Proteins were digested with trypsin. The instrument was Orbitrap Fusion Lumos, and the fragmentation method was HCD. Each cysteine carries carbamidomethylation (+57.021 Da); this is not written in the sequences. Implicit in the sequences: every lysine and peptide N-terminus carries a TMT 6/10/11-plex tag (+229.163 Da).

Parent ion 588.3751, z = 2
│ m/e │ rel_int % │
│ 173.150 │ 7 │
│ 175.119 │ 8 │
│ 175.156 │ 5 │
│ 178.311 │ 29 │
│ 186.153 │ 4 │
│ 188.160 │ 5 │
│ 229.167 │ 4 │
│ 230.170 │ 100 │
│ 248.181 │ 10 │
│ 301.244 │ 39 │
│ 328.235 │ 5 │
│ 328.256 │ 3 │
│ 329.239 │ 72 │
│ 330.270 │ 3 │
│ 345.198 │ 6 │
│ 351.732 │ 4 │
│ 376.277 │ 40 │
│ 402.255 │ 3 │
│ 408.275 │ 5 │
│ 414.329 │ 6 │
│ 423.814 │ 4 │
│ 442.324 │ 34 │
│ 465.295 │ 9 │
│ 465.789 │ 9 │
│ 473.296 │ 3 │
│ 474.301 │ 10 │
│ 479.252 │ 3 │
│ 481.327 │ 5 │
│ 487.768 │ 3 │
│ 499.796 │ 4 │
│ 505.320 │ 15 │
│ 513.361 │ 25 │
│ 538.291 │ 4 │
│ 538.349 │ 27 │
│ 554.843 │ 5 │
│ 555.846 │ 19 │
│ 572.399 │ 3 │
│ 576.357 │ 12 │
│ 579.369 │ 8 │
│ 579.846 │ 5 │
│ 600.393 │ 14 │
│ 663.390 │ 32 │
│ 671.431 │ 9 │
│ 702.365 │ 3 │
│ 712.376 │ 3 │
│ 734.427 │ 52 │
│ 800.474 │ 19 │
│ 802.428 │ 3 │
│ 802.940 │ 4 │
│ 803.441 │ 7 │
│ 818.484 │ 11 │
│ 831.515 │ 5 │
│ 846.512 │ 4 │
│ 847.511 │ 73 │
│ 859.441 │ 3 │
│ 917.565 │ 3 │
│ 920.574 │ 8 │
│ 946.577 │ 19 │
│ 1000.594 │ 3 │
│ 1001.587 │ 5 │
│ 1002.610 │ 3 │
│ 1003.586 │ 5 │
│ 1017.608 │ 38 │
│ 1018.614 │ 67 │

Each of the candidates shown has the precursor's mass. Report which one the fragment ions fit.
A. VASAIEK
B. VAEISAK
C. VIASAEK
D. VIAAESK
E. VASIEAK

C = VIASAEK. Matched ions (b and y): 6 for A, 4 for B, 12 for C, 8 for D and 6 for E.

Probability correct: 99%
Ions assigned: 376.277 (y1+) | 505.320 (y2+) | 576.357 (y3+) | 663.390 (y4+) | 734.427 (y5+) | 847.511 (y6+) | 329.239 (b1+) | 442.324 (b2+) | 513.361 (b3+) | 600.393 (b4+) | 671.431 (b5+) | 800.474 (b6+) | 301.244 (a1+) | 414.329 (a2+) | 572.399 (a4+) | 579.369 (p-H2O++) | 230.170 (intact tag)